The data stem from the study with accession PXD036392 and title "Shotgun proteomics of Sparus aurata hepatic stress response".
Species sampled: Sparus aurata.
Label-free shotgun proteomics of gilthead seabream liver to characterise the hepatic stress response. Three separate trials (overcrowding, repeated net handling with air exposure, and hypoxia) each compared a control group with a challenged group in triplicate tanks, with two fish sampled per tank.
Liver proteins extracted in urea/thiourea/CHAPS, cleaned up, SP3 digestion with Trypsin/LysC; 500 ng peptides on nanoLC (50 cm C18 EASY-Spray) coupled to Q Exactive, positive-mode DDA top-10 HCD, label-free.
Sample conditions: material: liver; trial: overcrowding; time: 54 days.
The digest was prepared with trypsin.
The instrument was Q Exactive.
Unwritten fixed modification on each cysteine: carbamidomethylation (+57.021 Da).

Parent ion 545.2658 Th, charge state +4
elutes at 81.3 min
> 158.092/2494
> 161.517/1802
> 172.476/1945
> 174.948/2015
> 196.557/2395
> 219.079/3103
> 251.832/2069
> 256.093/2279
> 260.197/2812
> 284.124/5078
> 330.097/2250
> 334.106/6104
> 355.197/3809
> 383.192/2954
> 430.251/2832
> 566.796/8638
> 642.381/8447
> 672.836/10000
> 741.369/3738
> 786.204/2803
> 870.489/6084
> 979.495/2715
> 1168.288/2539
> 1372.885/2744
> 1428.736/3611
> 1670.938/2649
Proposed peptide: LYDSAFHPDTGDRMNLIGR [0.60]; alternatively something unlisted [0.40]
Explained peaks:
mz,ion
672.836,y_12(2+)
566.796,y_10(2+)
741.369,y_13(2+)
430.251,y_7(2+)
158.092,y_1-NH3